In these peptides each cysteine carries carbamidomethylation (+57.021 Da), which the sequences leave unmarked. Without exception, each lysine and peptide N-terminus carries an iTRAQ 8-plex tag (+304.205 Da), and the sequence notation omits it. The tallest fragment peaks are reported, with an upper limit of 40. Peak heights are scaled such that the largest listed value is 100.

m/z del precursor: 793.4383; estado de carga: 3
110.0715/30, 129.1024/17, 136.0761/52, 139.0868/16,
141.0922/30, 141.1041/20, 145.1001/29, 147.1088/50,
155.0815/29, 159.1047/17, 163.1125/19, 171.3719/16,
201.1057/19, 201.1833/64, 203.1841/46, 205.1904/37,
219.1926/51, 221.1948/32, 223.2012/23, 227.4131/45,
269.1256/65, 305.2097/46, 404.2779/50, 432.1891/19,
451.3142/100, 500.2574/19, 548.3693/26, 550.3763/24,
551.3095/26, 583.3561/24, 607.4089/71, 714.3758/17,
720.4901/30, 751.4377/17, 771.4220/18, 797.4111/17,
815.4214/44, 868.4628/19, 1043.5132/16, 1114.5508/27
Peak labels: 451.3142 y1 +K, 550.3763 y2 +V, 607.4089 y3 +G, 720.4901 y4 +I, 404.2779 b1 +V, 551.3095 b2 +M[Oxidation], 714.3758 b3 +Y, 815.4214 b4 +T, 1043.5132 b6 +PM, 1114.5508 b7 +A, 797.4111 b4-H2O, 136.0761 Imm-Y, 305.2097 whole tag
Leading candidate: VM[Oxidation]YTPMAPGNYLIGVK
How sure: almost certain
Also possible: n/a
Modified residues: oxidation on M2; Theoretical neutral mass: 2377.2999 Da; Matched intensity: 40%; Precursor neutral mass: 2377.293 Da

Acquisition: The origin of the sample is Capra hircus. Recorded for this sample: strain: Anhui white goat; material: ovary; itraq mix: prepubertal and pubertal ovaries. Proteins were digested with trypsin. Recorded on Q Exactive HF.